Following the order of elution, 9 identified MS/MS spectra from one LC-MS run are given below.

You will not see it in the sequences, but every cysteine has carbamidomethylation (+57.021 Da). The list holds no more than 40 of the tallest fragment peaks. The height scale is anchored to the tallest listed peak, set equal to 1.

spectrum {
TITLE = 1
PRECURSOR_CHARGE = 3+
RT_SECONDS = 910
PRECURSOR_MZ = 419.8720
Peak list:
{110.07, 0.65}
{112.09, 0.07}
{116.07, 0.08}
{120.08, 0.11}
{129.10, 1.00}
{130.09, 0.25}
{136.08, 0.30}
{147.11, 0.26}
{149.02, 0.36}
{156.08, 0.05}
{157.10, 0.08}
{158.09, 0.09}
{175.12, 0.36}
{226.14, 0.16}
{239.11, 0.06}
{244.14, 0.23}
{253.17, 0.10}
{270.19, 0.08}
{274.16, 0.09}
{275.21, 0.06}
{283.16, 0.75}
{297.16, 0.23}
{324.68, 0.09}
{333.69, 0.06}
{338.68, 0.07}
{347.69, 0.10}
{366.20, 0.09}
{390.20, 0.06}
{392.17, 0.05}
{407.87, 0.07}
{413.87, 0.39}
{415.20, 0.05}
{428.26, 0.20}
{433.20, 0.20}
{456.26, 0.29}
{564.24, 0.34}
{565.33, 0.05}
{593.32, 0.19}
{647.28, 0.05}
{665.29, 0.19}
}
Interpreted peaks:
175.12,y(1) +R
433.20,y(3) +EE
564.24,y(4) +M
665.29,y(5) +T
270.19,b(2) +LR
456.26,b(4) +GE
593.32,b(5) +H
297.16,b(5)^2
347.69,b(6)^2 +T
158.09,y(1)-NH3
415.20,y(3)-H2O
647.28,y(5)-H2O
253.17,b(2)-NH3
338.68,b(6)-H2O^2
428.26,a(4)
413.87,precursor-H2O^3
239.11,HT internal
110.07,immonium H
112.09,immonium R-NH3
Matches:
  LRGEHTMEER (very high)

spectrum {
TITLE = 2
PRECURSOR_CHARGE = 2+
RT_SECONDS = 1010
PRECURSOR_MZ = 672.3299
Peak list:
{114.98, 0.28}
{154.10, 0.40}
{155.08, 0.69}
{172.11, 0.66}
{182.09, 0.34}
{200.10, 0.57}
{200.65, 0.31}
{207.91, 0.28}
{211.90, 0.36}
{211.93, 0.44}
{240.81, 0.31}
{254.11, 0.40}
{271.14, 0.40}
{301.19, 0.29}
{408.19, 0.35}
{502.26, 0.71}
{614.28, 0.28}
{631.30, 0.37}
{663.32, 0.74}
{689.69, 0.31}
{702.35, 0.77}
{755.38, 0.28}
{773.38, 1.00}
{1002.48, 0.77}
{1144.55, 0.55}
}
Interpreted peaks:
301.19,y(3) +GPK
502.26,y(5) +SN
631.30,y(6) +E
702.35,y(7) +A
773.38,y(8) +A
1002.48,y(10) +TQ
1144.55,y(12) +AA
200.10,b(2) +QA
271.14,b(3) +A
614.28,y(6)-NH3
755.38,y(8)-H2O
182.09,b(2)-H2O
254.11,b(3)-NH3
172.11,a(2)
663.32,precursor-H2O^2
155.08,GP internal
Matches:
  QAAATQAAESNGPK (very high)

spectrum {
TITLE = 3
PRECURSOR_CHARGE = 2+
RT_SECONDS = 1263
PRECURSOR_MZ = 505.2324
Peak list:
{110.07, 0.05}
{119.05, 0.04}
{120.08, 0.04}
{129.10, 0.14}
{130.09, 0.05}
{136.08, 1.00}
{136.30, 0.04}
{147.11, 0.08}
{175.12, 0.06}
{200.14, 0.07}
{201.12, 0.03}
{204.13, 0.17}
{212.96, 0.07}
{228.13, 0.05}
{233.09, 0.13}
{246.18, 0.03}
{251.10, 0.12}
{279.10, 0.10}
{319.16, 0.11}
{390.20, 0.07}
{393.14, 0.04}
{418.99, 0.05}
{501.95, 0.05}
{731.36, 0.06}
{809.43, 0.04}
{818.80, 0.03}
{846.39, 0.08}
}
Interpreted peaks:
147.11,y(1) +K
204.13,y(2) +G
319.16,y(3) +D
390.20,y(4) +A
731.36,y(7) +NIN
846.39,y(8) +D
279.10,b(2) +YD
393.14,b(3) +N
129.10,y(1)-H2O
130.09,y(1)-NH3
251.10,a(2)
200.14,NI-CO internal
228.13,NI internal
136.08,immonium Y
Matches:
  YDNINADGK (very high)

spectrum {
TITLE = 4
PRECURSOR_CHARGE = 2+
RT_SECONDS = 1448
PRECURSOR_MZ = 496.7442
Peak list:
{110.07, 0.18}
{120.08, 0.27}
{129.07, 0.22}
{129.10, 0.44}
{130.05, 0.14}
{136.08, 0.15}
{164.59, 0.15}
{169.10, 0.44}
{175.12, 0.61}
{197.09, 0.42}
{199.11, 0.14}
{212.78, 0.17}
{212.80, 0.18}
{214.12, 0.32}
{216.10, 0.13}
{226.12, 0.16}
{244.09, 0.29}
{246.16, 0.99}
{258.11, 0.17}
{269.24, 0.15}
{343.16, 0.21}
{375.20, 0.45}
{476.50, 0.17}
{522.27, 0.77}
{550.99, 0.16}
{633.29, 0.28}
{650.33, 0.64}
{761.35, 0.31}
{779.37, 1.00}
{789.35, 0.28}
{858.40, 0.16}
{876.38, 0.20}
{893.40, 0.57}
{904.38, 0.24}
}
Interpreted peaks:
175.12,y(1) +R
246.16,y(2) +A
375.20,y(3) +E
522.27,y(4) +F
650.33,y(5) +Q
779.37,y(6) +E
893.40,y(7) +N
214.12,b(2) +VN
343.16,b(3) +E
761.35,y(6)-H2O
876.38,y(7)-NH3
197.09,b(2)-NH3
216.10,NE-CO internal
244.09,NE internal
258.11,EQ internal
120.08,immonium F
Matches:
  VNEQFEAR (very high)

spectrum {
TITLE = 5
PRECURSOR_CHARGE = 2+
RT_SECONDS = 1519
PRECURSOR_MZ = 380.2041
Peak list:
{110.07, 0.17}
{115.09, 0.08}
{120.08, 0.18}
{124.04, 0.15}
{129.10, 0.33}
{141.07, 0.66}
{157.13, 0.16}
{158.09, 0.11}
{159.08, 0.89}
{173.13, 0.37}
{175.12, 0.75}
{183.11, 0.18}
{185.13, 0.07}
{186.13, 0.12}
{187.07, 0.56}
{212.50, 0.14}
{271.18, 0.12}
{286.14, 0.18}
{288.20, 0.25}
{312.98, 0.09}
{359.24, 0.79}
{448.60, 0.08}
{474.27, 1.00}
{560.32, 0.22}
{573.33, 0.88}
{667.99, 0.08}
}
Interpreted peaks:
175.12,y(1) +R
288.20,y(2) +L
359.24,y(3) +A
474.27,y(4) +D
573.33,y(5) +V
187.07,b(2) +GE
286.14,b(3) +V
158.09,y(1)-NH3
271.18,y(2)-NH3
159.08,a(2)
157.13,AL-CO internal
185.13,AL internal
Matches:
  GEVDALR (very high)

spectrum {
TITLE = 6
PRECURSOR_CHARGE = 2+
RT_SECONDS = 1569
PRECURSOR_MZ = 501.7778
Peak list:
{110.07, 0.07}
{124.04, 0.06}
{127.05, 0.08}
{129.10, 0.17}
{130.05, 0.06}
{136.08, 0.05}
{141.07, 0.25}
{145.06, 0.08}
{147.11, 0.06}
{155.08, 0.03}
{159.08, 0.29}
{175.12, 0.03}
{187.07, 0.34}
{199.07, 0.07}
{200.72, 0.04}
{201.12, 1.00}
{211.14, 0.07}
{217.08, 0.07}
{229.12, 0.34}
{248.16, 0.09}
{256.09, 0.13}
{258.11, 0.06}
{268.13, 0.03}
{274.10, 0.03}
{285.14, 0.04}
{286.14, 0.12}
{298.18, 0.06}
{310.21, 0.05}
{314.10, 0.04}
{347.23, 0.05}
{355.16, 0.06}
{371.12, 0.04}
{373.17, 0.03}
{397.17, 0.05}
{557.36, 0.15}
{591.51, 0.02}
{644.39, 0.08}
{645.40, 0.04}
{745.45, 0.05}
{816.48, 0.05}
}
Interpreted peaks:
147.11,y(1) +K
248.16,y(2) +T
347.23,y(3) +V
557.36,y(5) +PL
644.39,y(6) +S
745.45,y(7) +T
816.48,y(8) +A
187.07,b(2) +GE
258.11,b(3) +A
129.10,y(1)-H2O
159.08,a(2)
268.13,TSP-H2O internal
286.14,TSP internal
298.18,SPL internal
310.21,PLV internal
Matches:
  GEATSPLVTK (very high)

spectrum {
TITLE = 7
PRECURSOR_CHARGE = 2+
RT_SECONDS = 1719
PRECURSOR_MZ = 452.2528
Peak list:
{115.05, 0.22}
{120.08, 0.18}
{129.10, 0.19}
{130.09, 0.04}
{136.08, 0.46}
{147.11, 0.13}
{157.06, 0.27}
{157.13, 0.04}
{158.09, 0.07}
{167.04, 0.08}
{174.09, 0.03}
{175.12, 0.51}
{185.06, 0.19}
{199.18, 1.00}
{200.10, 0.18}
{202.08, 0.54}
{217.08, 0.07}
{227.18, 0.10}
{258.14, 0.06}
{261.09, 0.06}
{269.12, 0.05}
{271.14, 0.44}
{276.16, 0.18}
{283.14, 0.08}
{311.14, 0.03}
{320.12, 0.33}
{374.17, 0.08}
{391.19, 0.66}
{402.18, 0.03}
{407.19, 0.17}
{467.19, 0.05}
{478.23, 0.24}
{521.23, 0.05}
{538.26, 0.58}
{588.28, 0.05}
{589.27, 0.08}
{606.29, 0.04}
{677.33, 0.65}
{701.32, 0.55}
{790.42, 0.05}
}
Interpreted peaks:
147.11,y(1) +K
276.16,y(2) +E
407.19,y(3) +M
478.23,y(4) +A
606.29,y(5) +Q
677.33,y(6) +A
790.42,y(7) +I
227.18,b(2) +LI
129.10,y(1)-H2O
130.09,y(1)-NH3
258.14,y(2)-H2O
588.28,y(5)-H2O
589.27,y(5)-NH3
199.18,a(2)
271.14,AQA internal
402.18,AQAM internal
Matches:
  LIAQAMEK (very high)

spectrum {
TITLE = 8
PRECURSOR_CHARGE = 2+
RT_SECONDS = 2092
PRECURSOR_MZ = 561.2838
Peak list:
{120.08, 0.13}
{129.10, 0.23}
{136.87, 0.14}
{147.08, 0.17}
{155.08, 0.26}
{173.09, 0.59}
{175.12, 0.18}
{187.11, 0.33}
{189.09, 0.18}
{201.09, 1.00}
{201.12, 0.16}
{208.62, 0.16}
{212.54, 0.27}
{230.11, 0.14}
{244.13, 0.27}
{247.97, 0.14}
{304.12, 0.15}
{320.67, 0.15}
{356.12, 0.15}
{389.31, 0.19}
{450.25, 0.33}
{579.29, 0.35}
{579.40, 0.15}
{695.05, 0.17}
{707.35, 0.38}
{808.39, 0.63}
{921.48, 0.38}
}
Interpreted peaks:
175.12,y(1) +R
450.25,y(3) +FQ
579.29,y(4) +E
707.35,y(5) +Q
921.48,y(7) +LT
201.09,b(2) +AE
173.09,a(2)
230.11,TQ internal
120.08,immonium F
Matches:
  AELTQEFQR (very high)

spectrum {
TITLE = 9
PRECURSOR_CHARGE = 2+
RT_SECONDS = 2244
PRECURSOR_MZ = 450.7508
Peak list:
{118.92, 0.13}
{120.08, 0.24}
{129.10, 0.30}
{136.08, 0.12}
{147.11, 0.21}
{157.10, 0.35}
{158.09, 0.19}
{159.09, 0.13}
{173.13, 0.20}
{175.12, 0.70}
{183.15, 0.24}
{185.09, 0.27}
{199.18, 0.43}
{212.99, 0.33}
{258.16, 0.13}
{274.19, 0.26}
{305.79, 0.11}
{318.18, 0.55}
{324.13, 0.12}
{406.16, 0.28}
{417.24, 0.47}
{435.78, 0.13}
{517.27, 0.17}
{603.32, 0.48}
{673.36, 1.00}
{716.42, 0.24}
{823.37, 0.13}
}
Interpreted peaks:
147.11,y(1) +K
318.18,y(4) +GGG
417.24,y(5) +V
603.32,y(6) +W
716.42,y(7) +I
185.09,b(2) +SP
129.10,y(1)-H2O
157.10,a(2)
159.09,immonium W
Matches:
  SPIWVGGGK (very high)

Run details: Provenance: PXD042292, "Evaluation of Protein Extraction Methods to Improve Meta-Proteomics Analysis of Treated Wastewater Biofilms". Lysis at 99 °C in method-specific buffer, TCA precipitation, acetone washes, urea resuspension, FASP trypsin digestion, C18 desalting; nanoLC on PepMap C18 (98 min gradient), Q Exactive HF, DDA top-20 HCD. Proteolysis: trypsin. Analysis was carried out on Q Exactive HF.